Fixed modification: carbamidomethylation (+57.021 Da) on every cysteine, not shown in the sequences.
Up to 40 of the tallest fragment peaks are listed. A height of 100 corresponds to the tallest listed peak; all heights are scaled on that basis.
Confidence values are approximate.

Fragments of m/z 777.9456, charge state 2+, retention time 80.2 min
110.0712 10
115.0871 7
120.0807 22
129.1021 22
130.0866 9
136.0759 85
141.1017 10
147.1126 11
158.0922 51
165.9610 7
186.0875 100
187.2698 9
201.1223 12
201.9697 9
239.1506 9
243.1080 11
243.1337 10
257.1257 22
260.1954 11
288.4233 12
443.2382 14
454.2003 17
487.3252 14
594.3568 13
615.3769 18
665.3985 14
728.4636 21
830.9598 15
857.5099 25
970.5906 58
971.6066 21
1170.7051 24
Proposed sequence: NAAQSIIEIQNLLK (prob. 99%)
Modified residues: none; Formula: C68H119N19O22; Intensity explained: 63%; Residues the ladder does not order: N1-A2, S5-I6, N11-L12
Fragment matches: 186.09 b2, 970.59 y8, 158.09 a2, 857.51 y7, 1170.71 y10, 129.10 y1-H2O, 257.13 b3, 728.46 y6, 615.38 y5, 454.20 b5-H2O, 487.33 y4, 201.12 int(SI), 260.20 y2, 147.11 y1, 243.11 int(QN), 243.13 int(IE), 130.09 y1-NH3

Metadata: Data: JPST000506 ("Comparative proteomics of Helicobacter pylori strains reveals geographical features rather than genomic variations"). The protein sample was treated with trypsin for digestion.